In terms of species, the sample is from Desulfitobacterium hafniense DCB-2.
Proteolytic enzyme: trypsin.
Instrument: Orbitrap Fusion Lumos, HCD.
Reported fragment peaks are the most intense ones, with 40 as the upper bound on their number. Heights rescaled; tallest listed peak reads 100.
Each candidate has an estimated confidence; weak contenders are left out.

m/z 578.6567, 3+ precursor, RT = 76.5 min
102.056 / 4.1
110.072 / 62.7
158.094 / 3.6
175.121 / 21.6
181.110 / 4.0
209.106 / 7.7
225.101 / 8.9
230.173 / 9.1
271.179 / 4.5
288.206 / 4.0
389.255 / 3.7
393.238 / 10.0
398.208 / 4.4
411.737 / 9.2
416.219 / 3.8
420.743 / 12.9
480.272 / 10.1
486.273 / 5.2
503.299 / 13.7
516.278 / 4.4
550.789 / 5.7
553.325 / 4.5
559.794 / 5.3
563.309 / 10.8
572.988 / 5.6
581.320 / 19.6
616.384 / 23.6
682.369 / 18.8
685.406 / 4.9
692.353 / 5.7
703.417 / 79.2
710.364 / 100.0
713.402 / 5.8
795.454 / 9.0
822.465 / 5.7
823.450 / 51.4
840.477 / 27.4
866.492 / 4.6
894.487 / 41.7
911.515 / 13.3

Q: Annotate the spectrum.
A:
y1+ 175.12
y2+ 288.21
y3+ 389.26
y4+ 503.30
y5+ 616.38
y6+ 703.42
y7+ 840.48
y7++ 420.74
y8+ 911.52
b1+ 393.24
b2+ 480.27
b3+ 581.32
b4+ 710.36
b5+ 823.45
b6+ 894.49
b7++ 516.28
b8++ 559.79
y1-NH3+ 158.09
y2-NH3+ 271.18
y4-NH3+ 486.27
y6-H2O+ 685.41
y7-H2O+ 822.47
y7-H2O++ 411.74
b3-H2O+ 563.31
b4-H2O+ 692.35
b8-H2O++ 550.79
a3+ 553.33
a4+ 682.37
a5+ 795.45
a6+ 866.49
internal AH-CO 181.11
internal AH 209.11
internal HS 225.10
internal SINT 416.22
immonium E 102.06
immonium H 110.07
tag ion 230.17

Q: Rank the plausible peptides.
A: (tmt)-YSTELAHSINTIR (confidence 0.99)

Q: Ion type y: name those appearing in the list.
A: y1, y2, y3, y4, y5, y6, y7 and y8.

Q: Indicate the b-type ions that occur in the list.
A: b1, b2, b3, b4, b5, b6, b7 and b8.

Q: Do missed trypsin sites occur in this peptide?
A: Zero.